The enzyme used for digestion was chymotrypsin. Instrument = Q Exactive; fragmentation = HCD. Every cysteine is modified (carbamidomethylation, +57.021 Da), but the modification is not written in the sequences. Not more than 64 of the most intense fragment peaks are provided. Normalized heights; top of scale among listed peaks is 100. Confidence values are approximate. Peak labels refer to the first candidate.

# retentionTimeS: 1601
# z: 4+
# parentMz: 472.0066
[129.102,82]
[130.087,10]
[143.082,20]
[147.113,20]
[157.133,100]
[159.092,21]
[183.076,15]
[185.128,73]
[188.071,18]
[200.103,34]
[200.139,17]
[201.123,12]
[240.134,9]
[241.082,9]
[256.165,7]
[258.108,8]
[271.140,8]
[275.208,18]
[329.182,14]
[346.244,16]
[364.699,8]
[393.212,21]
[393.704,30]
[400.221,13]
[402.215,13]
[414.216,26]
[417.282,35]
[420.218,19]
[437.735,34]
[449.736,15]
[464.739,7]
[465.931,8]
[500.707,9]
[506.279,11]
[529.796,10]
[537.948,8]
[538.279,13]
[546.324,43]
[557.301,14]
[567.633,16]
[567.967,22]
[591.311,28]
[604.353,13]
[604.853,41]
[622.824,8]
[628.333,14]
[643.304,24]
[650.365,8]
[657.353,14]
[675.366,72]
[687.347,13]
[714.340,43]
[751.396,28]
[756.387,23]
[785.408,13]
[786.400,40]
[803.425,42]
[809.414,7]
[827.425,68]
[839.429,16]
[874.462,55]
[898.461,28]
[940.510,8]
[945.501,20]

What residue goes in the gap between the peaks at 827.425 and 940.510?
A gap of 113.085 fits leucine or isoleucine (L/I), residue mass 113.084.

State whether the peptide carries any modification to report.
None.

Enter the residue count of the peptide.
The peptide is 18 residues long.

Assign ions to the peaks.
y1 +K = 147.113 | y2 +K = 275.208 | y3 +A = 346.244 | y4 +A = 417.282 | y5 +E = 546.324 | y6 +E = 675.366 | y7 +Q = 803.425 | y7++ = 402.215 | y8 +A = 874.462 | y8++ = 437.735 | y9 +A = 945.501 | y10++ +L = 529.796 | y12++ +AD = 622.824 | y13++ +E = 687.347 | y14++ +K = 751.396 | y16+++ +AQ = 567.633 | y17+++ +A = 591.311 | b2 +LA = 185.128 | b3 +A = 256.165 | b8 = 827.425 | b8++ = 414.216 | b9 +L = 940.510 | b10++ +A = 506.279 | y1-H2O = 129.102 | y1-NH3 = 130.087 | y6-H2O = 657.353 | y6-H2O++ = 329.182 | y7-H2O = 785.408 | y7-NH3 = 786.400 | y7-H2O++ = 393.212 | y7-NH3++ = 393.704 | y9-NH3++ = 464.739 | b8-H2O = 809.414 | a2 = 157.133 | int AA = 143.082 | int AQ = 200.103 | int AK = 200.139 | int QE = 258.108 | int AAQ = 271.140 | int EAAK = 400.221 | y16+++ isotope = 567.967

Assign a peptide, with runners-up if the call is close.
LAAQKEADLAAQEEAAKK
Confidence: 0.99
Next best: -

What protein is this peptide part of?
Large ribosomal subunit protein uL11m (MRPL11, Q9Y3B7), residues 175 to 192.

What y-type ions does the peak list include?
y1, y2, y3, y4, y5, y6, y7, y8, y9, y10, y12, y13, y14, y16 and y17.

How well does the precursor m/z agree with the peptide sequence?
Taking 472.0061 as the calculated m/z, the error equals +1.1 ppm.